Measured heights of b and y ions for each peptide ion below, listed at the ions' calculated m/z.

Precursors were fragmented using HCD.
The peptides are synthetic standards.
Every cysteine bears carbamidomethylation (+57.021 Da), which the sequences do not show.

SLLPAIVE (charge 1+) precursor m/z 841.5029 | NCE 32
694.450|3.5 "b7"
641.387|8.8 "y6"
595.381|22.8 "b6"
528.303|100.0 "y5"
482.297|57.9 "b5"
431.250|3.5 "y4"
411.260|12.3 "b4"
360.213|10.5 "y3"
314.207|26.3 "b3"
247.129|12.3 "y2"
201.123|31.6 "b2"

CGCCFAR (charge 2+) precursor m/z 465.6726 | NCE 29
770.307|95.0 "y6"
713.286|84.0 "y5"
553.255|100.0 "y4"
393.224|51.0 "y3"
385.657|3.0 "y6^2+"
378.090|31.0 "b3"
357.147|26.0 "y5^2+"
246.156|33.0 "y2"
218.059|44.0 "b2"
175.119|66.0 "y1"

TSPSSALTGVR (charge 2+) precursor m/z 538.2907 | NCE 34
887.495|73.0 "y9"
790.442|100.0 "y8"
703.410|78.0 "y7"
616.378|29.0 "y6"
545.341|29.0 "y5"
487.767|5.0 "y10^2+"
444.251|95.0 "y9^2+"
432.257|24.0 "y4"
331.209|9.0 "y3"
189.087|16.0 "b2"
175.119|16.0 "y1"

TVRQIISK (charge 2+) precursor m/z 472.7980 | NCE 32
798.483|34.7 "b7"
744.473|12.5 "y6"
711.451|87.5 "b6"
598.367|100.0 "b5"
485.283|36.1 "b4"
422.274|2.8 "y7^2+"
399.745|4.2 "b7^2+"
357.224|9.7 "b3"
347.229|11.1 "y3"
299.687|8.3 "b5^2+"
243.145|6.9 "b4^2+"
234.145|80.6 "y2"
201.123|9.7 "b2"
147.113|36.1 "y1"

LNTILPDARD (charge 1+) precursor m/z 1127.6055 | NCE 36
994.568|5.0 "b9"
799.431|3.0 "y7"
686.347|5.0 "y6"
573.263|12.0 "y5"
442.266|11.0 "b4"
361.183|100.0 "y3"
329.182|49.0 "b3"
290.146|6.0 "y2"
228.134|22.0 "b2"